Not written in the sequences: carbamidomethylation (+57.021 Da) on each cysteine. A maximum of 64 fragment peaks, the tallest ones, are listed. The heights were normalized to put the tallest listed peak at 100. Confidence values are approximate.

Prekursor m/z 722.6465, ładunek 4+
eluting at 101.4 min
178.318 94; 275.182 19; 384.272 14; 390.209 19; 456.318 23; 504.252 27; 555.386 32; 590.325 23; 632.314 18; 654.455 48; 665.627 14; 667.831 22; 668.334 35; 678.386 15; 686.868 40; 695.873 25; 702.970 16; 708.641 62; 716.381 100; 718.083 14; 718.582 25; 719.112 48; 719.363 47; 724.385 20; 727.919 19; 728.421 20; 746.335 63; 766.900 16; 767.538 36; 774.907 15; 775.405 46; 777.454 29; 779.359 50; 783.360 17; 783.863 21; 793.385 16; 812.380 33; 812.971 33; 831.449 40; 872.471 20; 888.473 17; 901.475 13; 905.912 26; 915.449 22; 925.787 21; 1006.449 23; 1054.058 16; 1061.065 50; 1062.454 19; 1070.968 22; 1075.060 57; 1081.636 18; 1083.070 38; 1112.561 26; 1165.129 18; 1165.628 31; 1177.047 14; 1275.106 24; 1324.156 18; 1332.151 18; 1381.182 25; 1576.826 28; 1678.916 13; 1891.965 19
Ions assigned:
678.386: y13^2
727.919: y14^2
777.454: y15^2
812.971: y16^2
632.314: b11^2
667.831: b12^2
766.900: b14^2
668.334: b12^2 isotope
728.421: y14^2 isotope
Best candidate: VASREEYVTDIAVVPEGSTLVLQAGKR
P(correct): 0.60
Close rivals: none
Precursor neutral mass: 2886.557 Da

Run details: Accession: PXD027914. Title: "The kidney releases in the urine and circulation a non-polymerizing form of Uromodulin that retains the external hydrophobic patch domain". Experimental condition: organism: Homo sapiens; method: Orbitrap Fusion Lumos, trypsin digest, EThcD. Cleaved with trypsin. The data were collected using EThcD fragmentation.